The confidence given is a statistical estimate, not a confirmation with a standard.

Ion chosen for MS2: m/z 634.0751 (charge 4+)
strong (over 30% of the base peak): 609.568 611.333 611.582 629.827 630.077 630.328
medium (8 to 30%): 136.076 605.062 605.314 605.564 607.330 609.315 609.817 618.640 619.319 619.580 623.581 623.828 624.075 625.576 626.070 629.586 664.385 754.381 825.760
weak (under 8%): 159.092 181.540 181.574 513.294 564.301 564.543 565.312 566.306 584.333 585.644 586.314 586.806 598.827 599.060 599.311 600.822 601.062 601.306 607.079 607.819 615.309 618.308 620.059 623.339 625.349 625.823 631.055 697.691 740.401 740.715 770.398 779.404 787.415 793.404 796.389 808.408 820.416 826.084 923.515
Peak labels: y4 565.312, y5 +V 664.385, y6 +D 779.404, b4 513.294, b5 +A 584.333, b6 +W 770.398, b9++ +RNR 598.827, b13+++ 585.644, prec-H2O++++ 629.586, prec-NH3++++ 629.827, immonium Y 136.076, immonium W 159.092, prec-NH3++++ 13C 630.077, prec-NH3++++ 13C2 630.328
Call: RAWVAWRNRC[+57.0215]QNRDVRQYV (prob. 0.90)
Calculated monoisotopic mass: 2532.2781 Da | Intensity explained: 40% | Bond coverage: 7 of 18 | Organism: Homo sapiens | Precursor neutral mass: 2532.271 Da

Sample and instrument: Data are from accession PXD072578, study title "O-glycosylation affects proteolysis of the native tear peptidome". Derived from Homo sapiens. Endogenous (native) tear fluid peptides were profiled to characterise circulating O-glycopeptides and how O-glycan proximity affects proteolytic cleavage. Tear fluid from two individual donors and one pooled sample was analysed label-free without enzymatic digestion. No protease step here; the peptides were measured undigested. For these measurements the instrument was Orbitrap Eclipse and fragmentation was done by HCD.